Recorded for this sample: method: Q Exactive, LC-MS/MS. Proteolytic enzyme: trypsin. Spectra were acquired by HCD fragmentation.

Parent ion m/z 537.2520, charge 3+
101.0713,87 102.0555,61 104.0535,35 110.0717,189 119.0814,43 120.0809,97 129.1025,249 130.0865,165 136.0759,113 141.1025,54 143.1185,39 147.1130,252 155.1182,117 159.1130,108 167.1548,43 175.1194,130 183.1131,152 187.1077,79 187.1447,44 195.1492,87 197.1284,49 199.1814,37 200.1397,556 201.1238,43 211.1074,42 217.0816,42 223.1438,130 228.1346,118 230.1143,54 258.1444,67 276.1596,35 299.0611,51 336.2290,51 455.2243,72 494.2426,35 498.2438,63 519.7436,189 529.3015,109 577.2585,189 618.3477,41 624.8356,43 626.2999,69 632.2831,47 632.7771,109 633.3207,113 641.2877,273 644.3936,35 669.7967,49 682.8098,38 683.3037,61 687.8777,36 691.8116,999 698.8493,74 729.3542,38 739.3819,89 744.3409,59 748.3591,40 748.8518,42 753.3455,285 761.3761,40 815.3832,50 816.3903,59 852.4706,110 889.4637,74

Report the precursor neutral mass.
1608.734 Da, where the mass equals 3 times (m/z − 1.00728).

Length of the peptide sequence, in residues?
It has 13 residues.

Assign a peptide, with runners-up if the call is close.
NLTQDEMQRMSTR, 99%

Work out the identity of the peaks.
101.0713 is immonium Q; 102.0555 is immonium E; 104.0535 is immonium M; 175.1194 is y1; 200.1397 is a2; 211.1074 is b2-NH3; 228.1346 is b2; 230.1143 is int. TQ; 455.2243 is y7(2+); 494.2426 is y4; 519.7436 is y8(2+); 577.2585 is y9(2+); 632.2831 is y10-H2O(2+); 632.7771 is y10-NH3(2+); 633.3207 is y5-NH3; 641.2877 is y10(2+); 682.8098 is y11-H2O(2+); 683.3037 is b6-H2O; 691.8116 is y11(2+); 748.3591 is y12(2+); 761.3761 is y6-NH3

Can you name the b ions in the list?
b2.

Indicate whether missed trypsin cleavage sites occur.
It contains 1, located after R9.

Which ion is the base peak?
That's y11(2+) at m/z 691.8116, in other words the last 11 residues (TQDEMQRMSTR), charge 2+.

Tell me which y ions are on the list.
y1, y4, y7, y8, y9, y10, y11 and y12.